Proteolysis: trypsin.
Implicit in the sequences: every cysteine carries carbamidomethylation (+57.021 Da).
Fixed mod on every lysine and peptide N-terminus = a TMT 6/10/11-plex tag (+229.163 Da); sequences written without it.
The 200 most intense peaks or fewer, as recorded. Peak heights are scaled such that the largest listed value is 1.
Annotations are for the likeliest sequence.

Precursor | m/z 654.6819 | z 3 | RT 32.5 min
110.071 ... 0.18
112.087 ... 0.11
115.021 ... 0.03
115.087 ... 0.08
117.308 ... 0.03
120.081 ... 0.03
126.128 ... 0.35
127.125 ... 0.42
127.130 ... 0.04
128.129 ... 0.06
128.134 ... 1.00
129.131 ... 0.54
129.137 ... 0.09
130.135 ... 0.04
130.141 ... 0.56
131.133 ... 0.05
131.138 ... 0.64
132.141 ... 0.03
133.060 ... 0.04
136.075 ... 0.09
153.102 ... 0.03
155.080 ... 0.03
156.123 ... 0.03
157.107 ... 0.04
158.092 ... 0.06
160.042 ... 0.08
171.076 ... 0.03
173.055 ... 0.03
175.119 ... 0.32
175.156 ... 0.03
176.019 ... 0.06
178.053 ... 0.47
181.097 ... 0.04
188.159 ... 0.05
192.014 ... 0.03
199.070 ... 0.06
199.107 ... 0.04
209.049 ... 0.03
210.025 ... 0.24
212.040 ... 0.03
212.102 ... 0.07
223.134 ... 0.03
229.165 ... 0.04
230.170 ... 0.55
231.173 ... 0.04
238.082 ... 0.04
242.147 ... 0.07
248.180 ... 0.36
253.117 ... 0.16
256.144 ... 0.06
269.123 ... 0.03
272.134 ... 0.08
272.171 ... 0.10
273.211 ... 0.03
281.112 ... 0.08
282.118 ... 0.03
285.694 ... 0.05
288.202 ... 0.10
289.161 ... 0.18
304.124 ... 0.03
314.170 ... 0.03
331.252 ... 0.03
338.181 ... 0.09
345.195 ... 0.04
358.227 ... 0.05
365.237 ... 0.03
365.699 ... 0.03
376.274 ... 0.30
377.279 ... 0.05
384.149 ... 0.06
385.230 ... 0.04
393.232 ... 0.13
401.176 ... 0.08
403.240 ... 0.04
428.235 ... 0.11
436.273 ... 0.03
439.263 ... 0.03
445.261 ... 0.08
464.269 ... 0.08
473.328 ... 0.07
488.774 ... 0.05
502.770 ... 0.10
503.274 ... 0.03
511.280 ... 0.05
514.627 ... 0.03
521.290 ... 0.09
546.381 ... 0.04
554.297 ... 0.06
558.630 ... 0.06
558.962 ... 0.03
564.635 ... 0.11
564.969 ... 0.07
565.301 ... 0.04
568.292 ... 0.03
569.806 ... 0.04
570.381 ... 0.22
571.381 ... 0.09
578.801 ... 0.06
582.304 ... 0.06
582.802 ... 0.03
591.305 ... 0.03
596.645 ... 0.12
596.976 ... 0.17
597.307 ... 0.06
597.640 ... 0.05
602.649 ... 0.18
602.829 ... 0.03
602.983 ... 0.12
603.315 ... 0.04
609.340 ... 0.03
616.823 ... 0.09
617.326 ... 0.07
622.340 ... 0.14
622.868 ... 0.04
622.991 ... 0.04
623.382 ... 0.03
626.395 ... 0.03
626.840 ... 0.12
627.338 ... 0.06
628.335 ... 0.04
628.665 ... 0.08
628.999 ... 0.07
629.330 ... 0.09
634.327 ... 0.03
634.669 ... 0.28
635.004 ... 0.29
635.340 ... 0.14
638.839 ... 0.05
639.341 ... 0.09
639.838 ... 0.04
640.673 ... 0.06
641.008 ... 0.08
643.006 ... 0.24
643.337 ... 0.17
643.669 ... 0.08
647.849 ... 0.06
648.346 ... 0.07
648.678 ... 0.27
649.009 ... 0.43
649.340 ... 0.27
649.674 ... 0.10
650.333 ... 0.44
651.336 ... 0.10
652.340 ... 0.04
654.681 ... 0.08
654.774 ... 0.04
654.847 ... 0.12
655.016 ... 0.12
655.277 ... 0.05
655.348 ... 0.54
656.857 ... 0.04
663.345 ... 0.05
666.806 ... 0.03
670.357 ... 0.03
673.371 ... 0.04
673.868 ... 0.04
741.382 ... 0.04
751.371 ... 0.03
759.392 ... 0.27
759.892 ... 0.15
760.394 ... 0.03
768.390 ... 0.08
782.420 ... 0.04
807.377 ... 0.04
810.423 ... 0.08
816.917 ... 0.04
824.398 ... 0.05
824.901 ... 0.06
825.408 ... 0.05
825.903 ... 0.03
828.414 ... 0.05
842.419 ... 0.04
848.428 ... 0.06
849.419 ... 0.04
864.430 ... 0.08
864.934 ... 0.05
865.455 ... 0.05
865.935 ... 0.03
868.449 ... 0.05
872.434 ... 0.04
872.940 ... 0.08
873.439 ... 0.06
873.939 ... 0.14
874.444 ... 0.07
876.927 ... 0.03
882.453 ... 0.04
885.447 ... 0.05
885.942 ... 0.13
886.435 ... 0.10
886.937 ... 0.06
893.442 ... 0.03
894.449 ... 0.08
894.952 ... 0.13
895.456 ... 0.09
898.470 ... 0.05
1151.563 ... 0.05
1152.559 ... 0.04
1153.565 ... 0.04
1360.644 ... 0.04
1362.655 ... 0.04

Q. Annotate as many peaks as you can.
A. {"175.119": "y1", "289.161": "y2", "445.261": "y3", "223.134": "y3^2", "365.699": "y6^2", "656.857": "y11^2", "393.232": "b1", "464.269": "b2", "521.290": "b3", "650.333": "b4", "848.428": "b6", "502.770": "b7^2", "616.823": "b9^2", "673.371": "b10^2", "759.392": "b12^2", "157.107": "y1-18", "158.092": "y1-17", "272.134": "y2-17", "428.235": "y3-17", "647.849": "y11-18^2", "648.346": "y11-17^2", "885.942": "b14-17^2", "365.237": "a1", "436.273": "a2", "622.340": "a4", "648.678": "p-18^3", "649.009": "p-17^3", "654.681": "p^3", "112.087": "imm. R-17", "136.075": "imm. Y", "230.170": "tag ion", "126.128": "reporter ion", "127.125": "reporter ion", "127.130": "reporter ion", "128.129": "reporter ion", "128.134": "reporter ion", "129.131": "reporter ion", "129.137": "reporter ion", "130.135": "reporter ion", "130.141": "reporter ion", "131.133": "reporter ion", "131.138": "reporter ion", "132.141": "reporter ion+i", "231.173": "tag ion+i", "503.274": "b7^2+i", "617.326": "b9^2+i", "649.340": "p-17^3+i", "649.674": "p-17^3+2i", "651.336": "b4+i", "652.340": "b4+2i", "655.016": "p^3+i", "673.868": "b10^2+i", "759.892": "b12^2+i", "760.394": "b12^2+2i"}

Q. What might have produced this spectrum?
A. YAGEPTRVEIGDRNR
Certainty: firm, 99%

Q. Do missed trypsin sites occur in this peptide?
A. Uncut after R7 and R13; total 2.

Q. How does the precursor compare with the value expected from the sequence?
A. Error in ppm: -2.2 (calculated m/z 654.6833).